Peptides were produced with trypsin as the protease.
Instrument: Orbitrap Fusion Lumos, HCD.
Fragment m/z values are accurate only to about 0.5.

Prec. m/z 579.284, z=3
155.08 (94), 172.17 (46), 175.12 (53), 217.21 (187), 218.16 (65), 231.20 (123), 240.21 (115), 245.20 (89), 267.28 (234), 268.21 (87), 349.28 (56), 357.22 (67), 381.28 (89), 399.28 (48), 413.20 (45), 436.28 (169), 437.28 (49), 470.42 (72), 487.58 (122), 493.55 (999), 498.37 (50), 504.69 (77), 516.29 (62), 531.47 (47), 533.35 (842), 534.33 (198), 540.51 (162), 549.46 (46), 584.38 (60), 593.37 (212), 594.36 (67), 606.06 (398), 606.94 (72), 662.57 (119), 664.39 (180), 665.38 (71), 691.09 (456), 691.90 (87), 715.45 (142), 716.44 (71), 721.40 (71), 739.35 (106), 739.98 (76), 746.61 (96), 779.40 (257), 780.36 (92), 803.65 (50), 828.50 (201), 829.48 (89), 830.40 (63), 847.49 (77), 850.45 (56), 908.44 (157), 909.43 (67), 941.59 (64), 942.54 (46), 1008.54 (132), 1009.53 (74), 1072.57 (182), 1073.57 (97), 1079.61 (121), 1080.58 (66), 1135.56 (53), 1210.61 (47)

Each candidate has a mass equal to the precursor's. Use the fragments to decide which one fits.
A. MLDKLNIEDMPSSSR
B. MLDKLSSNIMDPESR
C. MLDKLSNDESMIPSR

The answer is MLDKLNIEDMPSSSR, option A. Matching the b and y ions to the spectrum gives 15 for A, 5 for B and 4 for C.

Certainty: almost certain
Marked peaks:
m/z 533.35: y5
m/z 779.40: y7
m/z 267.28: y5^2+
m/z 593.37: b10-18^2+
m/z 828.50: b7
m/z 534.33: y5 M+1
m/z 217.21: a2
m/z 1072.57: b9
m/z 664.39: y6
m/z 436.28: y4
m/z 908.44: y8
m/z 715.45: b6
m/z 1073.57: b9 M+1
m/z 746.61: y13^2+
m/z 780.36: y7 M+1
m/z 245.20: b2
m/z 829.48: b7 M+1
m/z 381.28: y7-18^2+
m/z 665.38: y6 M+1
m/z 716.44: b6 M+1
m/z 909.43: y8 M+1
m/z 516.29: y5-17
m/z 584.38: b5-17
m/z 349.28: y3
m/z 1135.56: y10
m/z 437.28: y4 M+1